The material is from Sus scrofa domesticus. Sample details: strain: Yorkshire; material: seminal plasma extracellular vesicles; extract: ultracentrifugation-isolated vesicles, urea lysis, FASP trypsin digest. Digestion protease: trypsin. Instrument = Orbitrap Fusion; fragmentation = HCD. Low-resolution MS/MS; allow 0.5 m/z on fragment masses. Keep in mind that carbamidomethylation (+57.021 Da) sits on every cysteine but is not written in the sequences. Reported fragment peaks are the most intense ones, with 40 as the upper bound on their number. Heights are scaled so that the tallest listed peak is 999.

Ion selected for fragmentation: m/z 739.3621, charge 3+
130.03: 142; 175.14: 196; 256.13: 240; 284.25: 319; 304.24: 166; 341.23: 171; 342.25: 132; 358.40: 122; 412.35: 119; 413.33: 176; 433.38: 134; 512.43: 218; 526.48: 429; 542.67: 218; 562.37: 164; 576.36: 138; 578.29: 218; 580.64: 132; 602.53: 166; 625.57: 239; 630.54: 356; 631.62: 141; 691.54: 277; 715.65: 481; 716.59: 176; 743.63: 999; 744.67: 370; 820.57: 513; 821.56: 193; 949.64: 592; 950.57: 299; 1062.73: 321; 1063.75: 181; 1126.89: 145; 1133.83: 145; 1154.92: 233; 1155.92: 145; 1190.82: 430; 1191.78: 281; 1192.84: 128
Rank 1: YRGPGVLPWGALEEEEEER [high]
PTMs: none; Mass error: +4.5 ppm; Observed mass: 2215.064 Da; Residues the ladder does not order: Y1-V6, P8-W9, E18-R19
Annotation: y2 = 304.24; y3 = 433.38; y4 = 562.37; y5 = 691.54; y6 = 820.57; y7 = 949.64; y8 = 1062.73; y9 = 1133.83; y10 = 1190.82; b6 = 630.54; b7 = 743.63; b10^2+ = 542.67; b11 = 1154.92; b11^2+ = 578.29; b12-H2O^2+ = 625.57; a6 = 602.53; a7 = 715.65; b6 iso1 = 631.62; b7 iso1 = 744.67; y6 iso1 = 821.56; y7 iso1 = 950.57; y8 iso1 = 1063.75; b11 iso1 = 1155.92; y10 iso1 = 1191.78